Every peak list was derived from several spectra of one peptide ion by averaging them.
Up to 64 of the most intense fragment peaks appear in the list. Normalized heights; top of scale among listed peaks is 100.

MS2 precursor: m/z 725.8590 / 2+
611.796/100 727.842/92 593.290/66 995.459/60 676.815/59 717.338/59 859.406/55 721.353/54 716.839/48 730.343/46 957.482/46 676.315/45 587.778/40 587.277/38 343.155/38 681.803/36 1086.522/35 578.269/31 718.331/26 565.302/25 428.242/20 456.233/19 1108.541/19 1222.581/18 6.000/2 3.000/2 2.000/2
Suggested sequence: VENLHQHVESMK, probability 99%
Theoretical neutral mass: 1449.7034 Da | Matched intensity: 80% | Bonds covered: 9 of 11
Fragment ions: 730.343: y6, 995.459: y8, 1108.541: y9, 1222.581: y10, 611.796: y10²⁺, 676.315: y11²⁺, 343.155: b3, 456.233: b4, 593.290: b5, 721.353: b6, 957.482: b8, 1086.522: b9, 587.277: b10²⁺, 578.269: b10-H2O²⁺, 428.242: a4, 565.302: a5, 716.839: parent-H2O²⁺, 717.338: parent-NH3²⁺, 587.778: b10²⁺+i, 676.815: y11²⁺+i

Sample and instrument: The sample was prepared from Zea mays. Frag. method: CID.